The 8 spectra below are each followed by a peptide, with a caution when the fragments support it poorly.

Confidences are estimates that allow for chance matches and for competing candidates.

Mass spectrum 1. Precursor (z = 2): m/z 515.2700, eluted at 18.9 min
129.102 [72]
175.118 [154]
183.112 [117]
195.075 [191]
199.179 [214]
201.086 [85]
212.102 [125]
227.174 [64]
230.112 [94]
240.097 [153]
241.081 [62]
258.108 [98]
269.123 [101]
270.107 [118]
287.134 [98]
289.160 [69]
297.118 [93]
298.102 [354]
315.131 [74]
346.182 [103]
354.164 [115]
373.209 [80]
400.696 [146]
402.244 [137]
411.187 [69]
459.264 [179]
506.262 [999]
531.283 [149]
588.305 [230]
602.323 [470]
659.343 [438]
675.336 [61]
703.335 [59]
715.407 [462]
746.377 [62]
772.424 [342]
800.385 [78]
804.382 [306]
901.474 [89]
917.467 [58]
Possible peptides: {"QEIAE(+57.02)INR": "45%", "QE(+57.02)IAEINR": "25%"}
Positional isomers that this scan does not fully resolve.
Explained peaks, assuming the first: 175.118 y1; 230.112 a2; 240.097 b2-H2O; 241.081 b2-NH3; 258.108 b2; 289.160 y2; 354.164 b3-NH3; 402.244 y3; 506.262 p-H2O++; 588.305 y4; 659.343 y5; 772.424 y6; 901.474 y7

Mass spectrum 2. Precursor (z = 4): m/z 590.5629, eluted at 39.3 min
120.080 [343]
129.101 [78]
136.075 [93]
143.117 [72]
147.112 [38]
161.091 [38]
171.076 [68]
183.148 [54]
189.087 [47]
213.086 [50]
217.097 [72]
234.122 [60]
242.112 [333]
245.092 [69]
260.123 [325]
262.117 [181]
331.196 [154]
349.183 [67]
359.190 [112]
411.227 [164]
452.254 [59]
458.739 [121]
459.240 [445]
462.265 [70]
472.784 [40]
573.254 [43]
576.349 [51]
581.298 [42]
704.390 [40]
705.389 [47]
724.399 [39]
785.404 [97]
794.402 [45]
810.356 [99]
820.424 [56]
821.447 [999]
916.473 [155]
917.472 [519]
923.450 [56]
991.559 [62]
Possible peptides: {"DKKPVDVGIGAAGINIYQDEQK as its M+1 isotope": "45%"}
Explained peaks: 129.101 y1-H2O; 136.075 immonium Y; 147.112 y1; 260.123 y4++; 411.227 b8-H2O++; 452.254 b4-NH3; 810.356 y6; 821.447 b8-H2O; 923.450 y7; 991.559 b10-H2O

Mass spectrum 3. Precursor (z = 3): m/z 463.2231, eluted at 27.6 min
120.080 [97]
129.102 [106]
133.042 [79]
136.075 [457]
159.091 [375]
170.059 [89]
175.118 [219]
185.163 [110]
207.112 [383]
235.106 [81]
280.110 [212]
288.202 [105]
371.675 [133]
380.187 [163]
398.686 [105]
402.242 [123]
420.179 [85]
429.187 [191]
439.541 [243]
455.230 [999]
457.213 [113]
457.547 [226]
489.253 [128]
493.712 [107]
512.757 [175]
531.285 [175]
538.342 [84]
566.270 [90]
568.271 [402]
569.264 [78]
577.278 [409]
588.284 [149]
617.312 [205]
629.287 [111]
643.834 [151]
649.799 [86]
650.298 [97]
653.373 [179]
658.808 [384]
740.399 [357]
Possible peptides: {"AYEVLKDENLR and a calcium ion in place of two protons (+37.947 Da), position not fixed by the fragments": "90%"}
Explained peaks: 136.075 immonium Y; 175.118 y1; 207.112 a2; 235.106 b2; 288.202 y2; 402.242 y3; 420.179 b7-H2O++; 429.187 b7++; 439.541 y10+++; 457.213 p-H2O+++; 457.547 p-NH3+++; 493.712 b8++; 512.757 y8++; 531.285 y4; 568.271 y9-H2O++; 577.278 y9++; 649.799 y10-H2O++; 650.298 y10-NH3++; 658.808 y10++

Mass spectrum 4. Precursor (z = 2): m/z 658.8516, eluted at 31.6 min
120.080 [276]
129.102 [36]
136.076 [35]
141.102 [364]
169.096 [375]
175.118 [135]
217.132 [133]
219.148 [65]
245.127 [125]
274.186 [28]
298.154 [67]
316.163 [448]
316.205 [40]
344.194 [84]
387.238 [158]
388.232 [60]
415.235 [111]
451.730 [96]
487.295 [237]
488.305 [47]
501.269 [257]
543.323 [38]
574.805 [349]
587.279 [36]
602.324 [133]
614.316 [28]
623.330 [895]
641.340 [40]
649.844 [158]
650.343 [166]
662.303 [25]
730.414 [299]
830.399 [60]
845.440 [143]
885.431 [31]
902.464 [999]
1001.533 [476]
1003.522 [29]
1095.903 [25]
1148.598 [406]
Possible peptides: {"APFVGDKDVNVR": "99%"}
Explained peaks: 120.080 immonium F; 141.102 a2; 169.096 b2; 175.118 y1; 217.132 PF-CO internal; 245.127 PF internal; 274.186 y2; 298.154 b3-H2O; 316.163 b3; 344.194 PFV internal; 387.238 a4; 388.232 y3; 415.235 b4; 487.295 y4; 501.269 y9++; 574.805 y10++; 587.279 b6; 602.324 y5; 623.330 y11++; 649.844 p-H2O++; 650.343 p-H2O++ M+1; 730.414 y6; 830.399 b8; 845.440 y7; 885.431 y8-NH3; 902.464 y8; 1001.533 y9; 1148.598 y10

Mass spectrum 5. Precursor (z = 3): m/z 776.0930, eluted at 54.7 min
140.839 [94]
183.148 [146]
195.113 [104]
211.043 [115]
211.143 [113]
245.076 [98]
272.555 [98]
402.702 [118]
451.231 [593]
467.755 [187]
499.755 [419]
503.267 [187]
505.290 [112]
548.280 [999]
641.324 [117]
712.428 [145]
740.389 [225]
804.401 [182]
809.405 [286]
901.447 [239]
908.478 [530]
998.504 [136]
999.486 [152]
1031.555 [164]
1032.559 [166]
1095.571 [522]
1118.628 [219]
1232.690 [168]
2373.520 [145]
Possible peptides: {"PAPGASTGGLVPLLPPPP(+15.99)GAGSMIR": "50%", "PAPGASTGGLVPLLPPPPGAGSM(+15.99)IR": "40%"}
Positional isomers that this scan does not fully resolve.
Explained peaks, assuming the first: 183.148 PL-CO internal; 195.113 PP internal; 211.143 PL internal; 402.702 y8++; 451.231 y9++; 499.755 y10++; 548.280 y11++; 804.401 y8; 809.405 b10; 901.447 y9; 908.478 b11; 998.504 y10; 1095.571 y11; 1118.628 b13

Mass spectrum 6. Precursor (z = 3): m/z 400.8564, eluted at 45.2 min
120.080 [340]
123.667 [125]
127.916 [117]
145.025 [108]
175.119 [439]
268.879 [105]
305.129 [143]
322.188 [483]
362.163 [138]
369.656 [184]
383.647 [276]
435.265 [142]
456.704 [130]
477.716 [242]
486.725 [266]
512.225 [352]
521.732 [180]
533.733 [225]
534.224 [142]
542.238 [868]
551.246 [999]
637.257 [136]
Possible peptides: {"VEQLEEIFR, carrying a calcium ion in place of two protons (+37.947 Da) at an undetermined site": "90%"}
Explained peaks: 120.080 immonium F; 175.119 y1; 322.188 y2; 435.265 y3; 477.716 y7-H2O++; 486.725 y7++; 542.238 y8-H2O++; 551.246 y8++; 637.257 b5

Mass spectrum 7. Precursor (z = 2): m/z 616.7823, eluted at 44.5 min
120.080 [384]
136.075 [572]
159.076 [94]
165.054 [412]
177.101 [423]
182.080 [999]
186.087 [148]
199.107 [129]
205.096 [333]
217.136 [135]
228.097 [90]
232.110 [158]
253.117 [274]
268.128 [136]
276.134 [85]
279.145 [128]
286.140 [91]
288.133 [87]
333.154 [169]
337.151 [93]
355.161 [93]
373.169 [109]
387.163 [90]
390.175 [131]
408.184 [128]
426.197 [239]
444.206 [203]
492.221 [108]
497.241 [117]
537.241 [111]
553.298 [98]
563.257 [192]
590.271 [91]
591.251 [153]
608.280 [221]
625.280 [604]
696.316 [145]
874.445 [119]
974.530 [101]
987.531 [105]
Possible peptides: {"GFGQFAPTSSAY": "99%"}
Explained peaks: 120.080 immonium F; 136.075 immonium Y; 159.076 SA internal; 177.101 a2; 182.080 y1; 186.087 GQ internal; 199.107 PT internal; 205.096 b2; 253.117 y2; 268.128 PTS-H2O internal; 276.134 QF internal; 286.140 PTS internal; 333.154 FGQ internal; 373.169 PTSS internal; 390.175 b4; 444.206 PTSSA internal; 537.241 b5; 590.271 b6-H2O; 591.251 b6-NH3; 608.280 b6; 625.280 y6; 696.316 y7

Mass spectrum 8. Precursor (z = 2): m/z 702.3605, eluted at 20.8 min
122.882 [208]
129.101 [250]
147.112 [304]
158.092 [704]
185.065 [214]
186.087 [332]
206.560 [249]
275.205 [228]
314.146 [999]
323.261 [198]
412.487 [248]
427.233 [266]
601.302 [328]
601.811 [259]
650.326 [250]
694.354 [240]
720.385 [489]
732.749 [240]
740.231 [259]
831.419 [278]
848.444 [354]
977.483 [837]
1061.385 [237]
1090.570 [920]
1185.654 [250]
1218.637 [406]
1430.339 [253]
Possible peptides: {"NAQLEQSTEQKK": "99%"}
Explained peaks: 129.101 y1-H2O; 147.112 y1; 158.092 a2; 186.087 b2; 275.205 y2; 314.146 b3; 427.233 b4; 601.302 y10-NH3++; 720.385 y6; 831.419 y7-NH3; 848.444 y7; 977.483 y8; 1090.570 y9; 1218.637 y10

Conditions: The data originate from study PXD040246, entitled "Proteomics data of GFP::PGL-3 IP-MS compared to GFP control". Taxonomy: Caenorhabditis elegans. Sample details: material: embryos; treatment: heat stress (26 °C); extract: GFP-Trap immunoprecipitation. The enzyme used for digestion was trypsin. Instrument used: Orbitrap Exploris 480. Fragmentation used: HCD.